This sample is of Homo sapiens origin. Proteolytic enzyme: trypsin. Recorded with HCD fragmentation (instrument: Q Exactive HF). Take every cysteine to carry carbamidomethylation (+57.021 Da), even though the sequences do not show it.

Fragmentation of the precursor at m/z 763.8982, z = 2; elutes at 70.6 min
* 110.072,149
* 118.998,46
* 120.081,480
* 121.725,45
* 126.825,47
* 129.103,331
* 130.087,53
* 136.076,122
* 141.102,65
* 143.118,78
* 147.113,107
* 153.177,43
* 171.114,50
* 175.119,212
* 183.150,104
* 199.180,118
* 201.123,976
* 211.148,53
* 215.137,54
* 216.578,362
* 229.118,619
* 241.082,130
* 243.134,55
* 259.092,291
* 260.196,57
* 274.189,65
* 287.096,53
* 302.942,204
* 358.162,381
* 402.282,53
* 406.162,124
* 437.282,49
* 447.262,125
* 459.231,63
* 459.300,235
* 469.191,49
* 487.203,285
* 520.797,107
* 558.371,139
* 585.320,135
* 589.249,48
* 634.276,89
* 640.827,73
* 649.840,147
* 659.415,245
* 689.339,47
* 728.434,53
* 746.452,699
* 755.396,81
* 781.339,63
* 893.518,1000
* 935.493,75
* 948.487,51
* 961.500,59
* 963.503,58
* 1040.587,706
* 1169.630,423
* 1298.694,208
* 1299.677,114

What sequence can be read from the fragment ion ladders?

Precursor: m/z 763.8982; charge: 2+; neutral mass: 1525.782 Da.

y ions in order from the C-terminus, measured from water plus a proton (19.018):
y1 175.119: +156.101 = R
y2 274.189: +99.070 = V
y3 402.282: +128.093 = K
y4 459.300: +57.018 = G
y5 558.371: +99.071 = V
y6 659.415: +101.044 = T
y7 746.452: +87.037 = S
y8 893.518: +147.066 = F
y9 1040.587: +147.069 = F
y10 1169.630: +129.043 = E
Remainder from the last y ion to MH+: 357.16 = unidentified residues

Here is the b series, read from the N-terminus and starting from a proton (1.007):
b2 229.118: +228.111 = possibly D + L/I, or E + V, or M + P
b3 358.162: +129.044 = E
b4 487.203: +129.041 = E
b5 634.276: +147.073 = F
b6 781.339: +147.063 = F

The steps fix [228.111]EEFFSTVGKVR, where a mass stands for residues that they leave open.

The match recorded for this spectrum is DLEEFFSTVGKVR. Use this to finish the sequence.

The gap of 228.111 is DL, calculated 228.111.
Its calculated mass is 1525.778 Da, and the precursor gives 1525.782.

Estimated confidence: 0.99
Fragment matches: y1 = 175.119, y2 = 274.189, y3 = 402.282, y4 = 459.300, y5 = 558.371, y6 = 659.415, y7 = 746.452, y8 = 893.518, y8 2+ = 447.262, y9 = 1040.587, y9 2+ = 520.797, y10 = 1169.630, y10 2+ = 585.320, y11 2+ = 649.840, b2 = 229.118, b3 = 358.162, b4 = 487.203, b5 = 634.276, b6 = 781.339, y7-H2O = 728.434, y11-H2O 2+ = 640.827, b4-H2O = 469.191, a2 = 201.123, internal LE-CO = 215.137, internal EE-H2O = 241.082, internal LE = 243.134, internal EE = 259.092, internal EEF = 406.162, imm F = 120.081